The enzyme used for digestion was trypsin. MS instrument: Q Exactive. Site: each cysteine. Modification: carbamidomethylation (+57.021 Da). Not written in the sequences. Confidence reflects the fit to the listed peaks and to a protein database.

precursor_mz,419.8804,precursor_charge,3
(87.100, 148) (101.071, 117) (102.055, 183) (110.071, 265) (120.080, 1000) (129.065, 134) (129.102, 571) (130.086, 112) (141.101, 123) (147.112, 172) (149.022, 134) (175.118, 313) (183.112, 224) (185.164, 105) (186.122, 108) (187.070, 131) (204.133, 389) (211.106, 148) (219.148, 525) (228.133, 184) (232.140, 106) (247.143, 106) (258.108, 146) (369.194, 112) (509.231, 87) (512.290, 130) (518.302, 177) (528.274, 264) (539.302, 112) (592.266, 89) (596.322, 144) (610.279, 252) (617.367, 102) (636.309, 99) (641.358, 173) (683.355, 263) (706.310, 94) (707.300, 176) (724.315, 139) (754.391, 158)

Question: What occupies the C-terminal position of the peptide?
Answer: R (arginine).

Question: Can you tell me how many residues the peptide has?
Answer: It has 13 residues.

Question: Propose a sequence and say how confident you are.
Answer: FVAGEASGGLHGR
Confidence in the match: almost certain

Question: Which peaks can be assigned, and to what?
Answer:
immonium E: 102.055
immonium H: 110.071
immonium F: 120.080
y1: 175.118
a2: 219.148
int. VAG: 228.133
y2: 232.140
b2: 247.143
int. AGE: 258.108
y3: 369.194
y5: 539.302
y6: 596.322
y7: 683.355
y8: 754.391

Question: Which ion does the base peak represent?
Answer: m/z 120.080 represents immonium F, namely the immonium ion of phenylalanine.